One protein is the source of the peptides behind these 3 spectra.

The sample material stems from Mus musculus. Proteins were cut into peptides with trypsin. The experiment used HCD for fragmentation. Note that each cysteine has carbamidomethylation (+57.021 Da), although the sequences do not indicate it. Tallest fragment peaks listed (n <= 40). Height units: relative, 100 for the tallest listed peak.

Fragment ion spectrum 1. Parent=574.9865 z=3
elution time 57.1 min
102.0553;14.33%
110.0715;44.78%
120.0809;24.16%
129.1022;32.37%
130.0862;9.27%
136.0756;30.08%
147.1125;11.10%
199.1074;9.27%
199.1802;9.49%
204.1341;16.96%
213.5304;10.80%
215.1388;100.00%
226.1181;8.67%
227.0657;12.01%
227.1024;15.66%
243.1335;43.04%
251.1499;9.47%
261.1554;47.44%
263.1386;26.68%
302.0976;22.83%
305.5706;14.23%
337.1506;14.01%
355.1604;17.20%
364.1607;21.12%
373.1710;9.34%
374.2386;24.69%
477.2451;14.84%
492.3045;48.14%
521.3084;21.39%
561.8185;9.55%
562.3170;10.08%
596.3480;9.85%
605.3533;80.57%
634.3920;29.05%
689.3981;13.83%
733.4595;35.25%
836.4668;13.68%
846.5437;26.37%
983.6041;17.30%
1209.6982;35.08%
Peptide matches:
#1 IEDGVPQ[+0.9840]HLVLFLGGK (95%)
Interpreted peaks:
147.1125: y(1) +K
204.1341: y(2) +G
261.1554: y(3) +G
374.2386: y(4) +L
521.3084: y(5) +F
634.3920: y(6) +L
733.4595: y(7) +V
846.5437: y(8) +L
983.6041: y(9) +H
492.3045: y(9)(2+)
1209.6982: y(11) +PQ[+0.9840]
605.3533: y(11)(2+)
243.1335: b(2) +IE
129.1022: y(1)-H2O
130.0862: y(1)-NH3
215.1388: a(2)
199.1074: int. PQ[+0.9840]-CO
227.1024: int. PQ[+0.9840]
251.1499: int. HL
302.0976: int. EDG
364.1607: int. PQ[+0.9840]H
477.2451: int. PQ[+0.9840]HL
689.3981: int. PQ[+0.9840]HLVL
102.0553: immonium E
110.0715: immonium H
120.0809: immonium F

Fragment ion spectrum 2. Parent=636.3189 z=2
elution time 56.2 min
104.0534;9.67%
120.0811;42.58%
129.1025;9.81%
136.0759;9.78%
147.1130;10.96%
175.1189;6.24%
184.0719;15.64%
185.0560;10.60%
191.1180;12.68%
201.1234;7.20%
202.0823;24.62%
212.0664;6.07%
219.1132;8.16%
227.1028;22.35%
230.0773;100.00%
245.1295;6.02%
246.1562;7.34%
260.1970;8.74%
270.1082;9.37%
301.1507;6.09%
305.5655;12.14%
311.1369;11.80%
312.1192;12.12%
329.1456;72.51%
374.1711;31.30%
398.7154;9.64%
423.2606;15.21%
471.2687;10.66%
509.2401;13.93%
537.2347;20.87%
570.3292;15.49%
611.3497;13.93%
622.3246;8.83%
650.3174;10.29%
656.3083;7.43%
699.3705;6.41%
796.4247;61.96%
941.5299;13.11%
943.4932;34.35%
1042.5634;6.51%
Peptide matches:
#1 NDVFPEFYLK (99%)
Interpreted peaks:
147.1130: y(1) +K
260.1970: y(2) +L
423.2606: y(3) +Y
570.3292: y(4) +F
699.3705: y(5) +E
796.4247: y(6) +P
398.7154: y(6)(2+)
943.4932: y(7) +F
1042.5634: y(8) +V
230.0773: b(2) +ND
329.1456: b(3) +V
129.1025: y(1)-H2O
212.0664: b(2)-H2O
311.1369: b(3)-H2O
312.1192: b(3)-NH3
202.0823: a(2)
301.1507: a(3)
227.1028: int. PE
245.1295: int. FP
374.1711: int. FPE
537.2347: int. PEFY
650.3174: int. PEFYL
120.0811: immonium F
136.0759: immonium Y

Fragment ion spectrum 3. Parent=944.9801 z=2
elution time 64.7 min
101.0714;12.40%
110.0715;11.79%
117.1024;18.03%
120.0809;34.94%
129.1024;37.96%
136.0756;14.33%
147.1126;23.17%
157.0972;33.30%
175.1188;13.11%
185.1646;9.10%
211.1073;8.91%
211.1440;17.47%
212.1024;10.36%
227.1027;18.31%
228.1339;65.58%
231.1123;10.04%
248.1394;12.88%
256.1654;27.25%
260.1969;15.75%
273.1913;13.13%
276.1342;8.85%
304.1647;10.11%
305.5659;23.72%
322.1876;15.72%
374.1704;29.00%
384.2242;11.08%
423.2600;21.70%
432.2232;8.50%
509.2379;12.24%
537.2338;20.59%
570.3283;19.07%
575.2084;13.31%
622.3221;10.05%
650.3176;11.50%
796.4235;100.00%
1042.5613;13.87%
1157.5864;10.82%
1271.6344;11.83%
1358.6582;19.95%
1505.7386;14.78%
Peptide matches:
#1 GVVQFSNDVFPEFYLK (99%)
Interpreted peaks:
147.1126: y(1) +K
260.1969: y(2) +L
423.2600: y(3) +Y
570.3283: y(4) +F
796.4235: y(6) +PE
1042.5613: y(8) +VF
1157.5864: y(9) +D
1271.6344: y(10) +N
1358.6582: y(11) +S
1505.7386: y(12) +F
157.0972: b(2) +GV
256.1654: b(3) +V
384.2242: b(4) +Q
129.1024: a(2)
227.1027: int. PE
228.1339: int. VQ
248.1394: int. QF-CO
276.1342: int. QF
374.1704: int. FPE
537.2338: int. PEFY
650.3176: int. PEFYL
101.0714: immonium Q
120.0809: immonium F
136.0756: immonium Y

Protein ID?
Collagen alpha-3(VI) chain (Col6a3, E9PWQ3).